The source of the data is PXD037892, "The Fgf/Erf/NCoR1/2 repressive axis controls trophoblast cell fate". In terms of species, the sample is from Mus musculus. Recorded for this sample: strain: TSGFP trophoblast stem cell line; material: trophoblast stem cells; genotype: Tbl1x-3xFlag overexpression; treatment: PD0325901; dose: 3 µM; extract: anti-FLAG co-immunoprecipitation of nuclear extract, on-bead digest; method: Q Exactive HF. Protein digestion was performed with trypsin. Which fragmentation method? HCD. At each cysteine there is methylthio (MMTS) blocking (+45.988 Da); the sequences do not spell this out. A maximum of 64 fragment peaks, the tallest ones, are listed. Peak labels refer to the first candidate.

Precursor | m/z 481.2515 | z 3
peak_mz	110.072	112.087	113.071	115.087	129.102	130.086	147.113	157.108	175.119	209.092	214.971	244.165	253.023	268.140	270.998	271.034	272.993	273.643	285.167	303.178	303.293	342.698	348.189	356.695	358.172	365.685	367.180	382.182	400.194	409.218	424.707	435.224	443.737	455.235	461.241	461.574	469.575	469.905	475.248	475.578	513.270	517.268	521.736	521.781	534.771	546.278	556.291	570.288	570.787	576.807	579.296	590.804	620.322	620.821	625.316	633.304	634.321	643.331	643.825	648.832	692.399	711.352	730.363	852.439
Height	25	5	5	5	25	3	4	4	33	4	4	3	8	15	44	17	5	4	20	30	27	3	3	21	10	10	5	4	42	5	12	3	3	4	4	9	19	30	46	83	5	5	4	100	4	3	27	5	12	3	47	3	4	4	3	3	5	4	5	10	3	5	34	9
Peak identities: y1 +R = 175.12, y3 +FS = 409.22, y4 +H = 546.28, y4^2 = 273.64, y5 +S = 633.30, y6 +P = 730.36, y6^2 = 365.69, y7^2 +R = 443.74, y9^2 +GV = 521.78, y9^3 = 348.19, y10^2 +N(deam) = 579.30, b2 +QR = 285.17, b3 +N(deam) = 400.19, b6^2 +GVR = 356.70, b9^2 +PSH = 517.27, b10^2 +F = 590.80, b11^2 +S = 634.32, y1-H2O = 157.11, y7-NH3^2 = 435.22, y9-NH3^2 = 513.27, y10-H2O^2 = 570.29, y11-NH3^2 = 648.83, b2-NH3 = 268.14, b3-H2O = 382.18, b11-H2O^2 = 625.32, precursor-H2O^3 = 475.25, precursor-NH3^3 = 475.58, imm. H = 110.07, imm. R-NH3 = 112.09
Interpretation: QRN(deam)GVRPSHFSR
Est. probability: 0.99
PTMs: deamidation on N3
Chemical formula: C60H96N24O18
Monoisotopic mass: 1440.7334 Da
Mass error: -0.5 ppm
Explained intensity: 60%
Bond coverage: 9 of 11
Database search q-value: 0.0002
Protein: Small ribosomal subunit protein eS19 (Rps19, Q9CZX8)
Species: Mus musculus
Measured neutral mass: 1440.733 Da